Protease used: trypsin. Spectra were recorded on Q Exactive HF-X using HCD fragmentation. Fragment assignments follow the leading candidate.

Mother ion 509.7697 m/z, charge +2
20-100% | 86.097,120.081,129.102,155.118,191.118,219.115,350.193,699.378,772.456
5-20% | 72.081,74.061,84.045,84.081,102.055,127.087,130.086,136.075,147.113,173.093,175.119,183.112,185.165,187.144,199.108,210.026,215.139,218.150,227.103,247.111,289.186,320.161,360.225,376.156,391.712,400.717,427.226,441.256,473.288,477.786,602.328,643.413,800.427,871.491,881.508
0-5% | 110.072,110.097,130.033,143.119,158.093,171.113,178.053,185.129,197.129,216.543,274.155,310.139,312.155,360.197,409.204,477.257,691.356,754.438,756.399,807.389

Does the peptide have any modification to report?
No, none.

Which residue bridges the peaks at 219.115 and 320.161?
The spacing of 101.046 matches threonine (T), whose residue mass is 101.048.

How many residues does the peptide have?
Number of residues: 9.

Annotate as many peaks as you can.
175.119: y1 +R, 360.197: y3 +GQ, 473.288: y4 +L, 602.328: y5 +E, 699.378: y6 +P, 350.193: y6^2, 800.427: y7 +T, 400.717: y7^2, 219.115: b2 +FA, 320.161: b3 +T, 158.093: y1-NH3, 391.712: y7-H2O^2, 427.226: y8-H2O^2, 191.118: a2, 143.119: internal-LG-CO, 171.113: internal-LG, 173.093: internal-AT, 199.108: internal-TP, 227.103: internal-PE, 74.061: imm. T, 84.045: imm. E-H2O, 86.097: imm. L/I, 102.055: imm. E, 120.081: imm. F

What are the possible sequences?
FATPELGQR
Conf.: high, 99%
Next best: none found
Further peaks fit a co-eluting peptide: M[Oxidation]VEGILAAAK, 2+, precursor 509.78. Ions: 147.113: y1, 218.150: y2, 247.111: b2, 289.186: y3, 360.225: y4, 376.156: b3, 643.413: y7, 772.456: y8